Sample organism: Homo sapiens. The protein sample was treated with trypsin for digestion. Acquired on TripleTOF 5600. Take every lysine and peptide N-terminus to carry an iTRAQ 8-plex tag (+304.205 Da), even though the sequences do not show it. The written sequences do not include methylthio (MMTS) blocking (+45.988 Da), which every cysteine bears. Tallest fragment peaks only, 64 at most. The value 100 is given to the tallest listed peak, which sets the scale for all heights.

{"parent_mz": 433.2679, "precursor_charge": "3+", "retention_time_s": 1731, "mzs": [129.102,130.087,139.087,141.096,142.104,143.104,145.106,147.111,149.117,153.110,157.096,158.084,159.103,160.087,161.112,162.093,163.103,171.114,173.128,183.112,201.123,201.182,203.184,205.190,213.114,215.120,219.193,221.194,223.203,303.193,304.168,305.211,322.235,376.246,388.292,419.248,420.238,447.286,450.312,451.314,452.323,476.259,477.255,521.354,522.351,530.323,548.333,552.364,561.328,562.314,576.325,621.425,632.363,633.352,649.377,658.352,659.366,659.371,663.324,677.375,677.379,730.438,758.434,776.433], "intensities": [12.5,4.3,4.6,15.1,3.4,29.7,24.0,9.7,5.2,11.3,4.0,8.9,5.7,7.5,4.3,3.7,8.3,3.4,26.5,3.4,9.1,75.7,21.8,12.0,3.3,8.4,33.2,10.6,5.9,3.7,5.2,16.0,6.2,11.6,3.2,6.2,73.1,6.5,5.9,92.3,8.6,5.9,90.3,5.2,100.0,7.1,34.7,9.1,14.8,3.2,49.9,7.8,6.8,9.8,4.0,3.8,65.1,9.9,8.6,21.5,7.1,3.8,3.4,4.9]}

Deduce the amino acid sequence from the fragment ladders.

A neutral mass of 1296.782 Da follows from the precursor at m/z 433.2679 with charge 3+.

y-ion series, C-terminus onward, starting at 19.018 (water plus a proton):
y1 451.314: +432.296 = K(+304.21)
y2 522.351: +71.037 = A
y3 621.425: +99.074 = V
Interval from the last y ion to the full peptide (MH+): 676.36 = maybe W + W, after taking off the terminal +304.21

b ions in order from the N-terminus, measured from a proton (1.007):
b1 420.238: +419.231 = D with the terminal +304.21
b2 477.255: +57.017 = G
b3 576.325: +99.070 = V
b4 677.379: +101.054 = T
b5 776.433: +99.054 = V
Interval from the last b ion to the full peptide (MH+ less H2O): 503.35 = possibly A + K(+304.21)

Peptide match DGVTVAK; calc. mass 1296.786 Da.

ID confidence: high, 99%
Peak annotations: 129.102 is internal-GV-CO, 157.096 is internal-GV, 173.128 is internal-VT-CO, 183.112 is internal-VT-H2O, 201.123 is internal-VT, 305.211 is cleaved tag, 420.238 is b1, 451.314 is y1, 477.255 is b2, 522.351 is y2, 548.333 is a3, 576.325 is b3, 621.425 is y3, 649.377 is a4, 659.366 is b4-H2O, 677.379 is b4, 758.434 is b5-H2O, 776.433 is b5